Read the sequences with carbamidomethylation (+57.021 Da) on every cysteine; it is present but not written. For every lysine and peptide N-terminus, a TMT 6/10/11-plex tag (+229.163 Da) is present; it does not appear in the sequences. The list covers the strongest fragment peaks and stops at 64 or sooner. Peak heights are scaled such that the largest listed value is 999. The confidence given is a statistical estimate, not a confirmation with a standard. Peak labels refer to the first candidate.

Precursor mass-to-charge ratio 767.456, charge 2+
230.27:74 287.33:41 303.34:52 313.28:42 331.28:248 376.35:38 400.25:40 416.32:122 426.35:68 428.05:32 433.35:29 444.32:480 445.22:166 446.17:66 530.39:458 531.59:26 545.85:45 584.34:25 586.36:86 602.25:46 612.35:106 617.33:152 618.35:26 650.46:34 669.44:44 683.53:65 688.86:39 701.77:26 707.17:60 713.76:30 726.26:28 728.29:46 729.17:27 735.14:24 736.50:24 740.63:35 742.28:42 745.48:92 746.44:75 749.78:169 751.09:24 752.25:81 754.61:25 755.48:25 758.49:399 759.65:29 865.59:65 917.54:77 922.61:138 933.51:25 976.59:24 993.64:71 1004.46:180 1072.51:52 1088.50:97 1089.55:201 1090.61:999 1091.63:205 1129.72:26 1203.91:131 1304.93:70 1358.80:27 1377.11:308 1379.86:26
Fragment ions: a1 303.34, b1 331.28, y1 376.35, a2 or y2-NH3 416.32, b2-H2O 426.35, y2 433.35, b2 444.32, b2 M+1 445.22, y3 530.39, y9 2+ 545.85, a4 584.34, b4 612.35, y4 617.33, y4 M+1 618.35, b5 669.44, parent-H2O 2+ 758.49, y6 865.59, b7 917.54, y7 922.61, y8 993.64, b8 1004.46, y9-H2O 1072.51, y9 1090.61, y9 M+1 1091.63, y10 1203.91
Rank 1: TLPAGTFSPGK
How sure: firm, 99%
Mods: only the fixed ones
Matched intensity: 66%
Backbone bonds with an ion: 9 of 10
Source protein: At4g15545-like C-terminal domain-containing protein (PAPYR_2769, A0ABQ8URG9)
Order taken from the database: T6-F7

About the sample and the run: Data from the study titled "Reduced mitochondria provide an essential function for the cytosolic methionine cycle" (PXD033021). Organism of origin: Paratrimastix pyriformis. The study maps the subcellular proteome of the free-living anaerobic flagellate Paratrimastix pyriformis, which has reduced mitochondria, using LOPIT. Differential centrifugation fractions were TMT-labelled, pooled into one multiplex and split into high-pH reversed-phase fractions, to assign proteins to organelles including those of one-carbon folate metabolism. Recorded for this sample: material: cells; tmt channels: differential centrifugation subcellular fractions (LOPIT). Protease: trypsin. Instrument used: Orbitrap Fusion. Fragmentation used: CID. Fragment masses are of low resolution, good to about 0.5 m/z.